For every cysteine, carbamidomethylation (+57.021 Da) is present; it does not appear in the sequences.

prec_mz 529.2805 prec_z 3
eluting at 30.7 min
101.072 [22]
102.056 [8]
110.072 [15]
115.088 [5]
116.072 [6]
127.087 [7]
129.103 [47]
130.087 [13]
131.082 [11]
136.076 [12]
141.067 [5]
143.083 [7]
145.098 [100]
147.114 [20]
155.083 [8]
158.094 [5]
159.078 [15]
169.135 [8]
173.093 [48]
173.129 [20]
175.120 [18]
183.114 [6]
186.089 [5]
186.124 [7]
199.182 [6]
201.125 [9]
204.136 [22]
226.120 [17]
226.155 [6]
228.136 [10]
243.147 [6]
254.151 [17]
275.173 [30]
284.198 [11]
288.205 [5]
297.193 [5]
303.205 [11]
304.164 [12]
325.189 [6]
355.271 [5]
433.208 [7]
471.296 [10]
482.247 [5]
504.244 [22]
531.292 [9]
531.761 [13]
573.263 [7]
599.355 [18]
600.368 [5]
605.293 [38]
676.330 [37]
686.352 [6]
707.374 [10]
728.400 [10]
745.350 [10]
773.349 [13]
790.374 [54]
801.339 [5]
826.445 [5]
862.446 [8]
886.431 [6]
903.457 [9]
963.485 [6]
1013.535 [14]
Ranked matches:
1. TAASNKGDIEAGPVAGK: 0.99
Modified residues: none
Elemental formula: C66H112N20O25
Precursor error: +5.6 ppm
Intensity explained: 46%
Cleavages seen: 9 of 16
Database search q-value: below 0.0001
Observed mass: 1584.820 Da
Residues whose order the peaks leave open: T1-A2, A3-K6, G7-D8, A11-G12, P13-V14
Annotated peaks:
145.098	a2
173.093	b2
129.103	y1-H2O
275.173	y3
204.136	y2
147.114	y1
599.355	y7
254.151	int GPV
226.120	b3-H2O
1013.535	y11
130.087	y1-NH3
228.136	int VAG
728.400	y8
471.296	y5
707.374	y15++
745.350	b8
102.056	E immonium
155.083	b2-H2O
186.124	y2-H2O
325.189	int AGPV

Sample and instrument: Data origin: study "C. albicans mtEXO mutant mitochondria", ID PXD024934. organism=Candida albicans. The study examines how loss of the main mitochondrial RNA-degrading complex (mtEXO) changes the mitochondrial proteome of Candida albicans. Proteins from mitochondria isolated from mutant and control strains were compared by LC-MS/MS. Sample conditions: material: isolated mitochondria; extract: FASP trypsin digest. Proteolysis was carried out with trypsin. Acquired on LTQ Orbitrap Elite with HCD.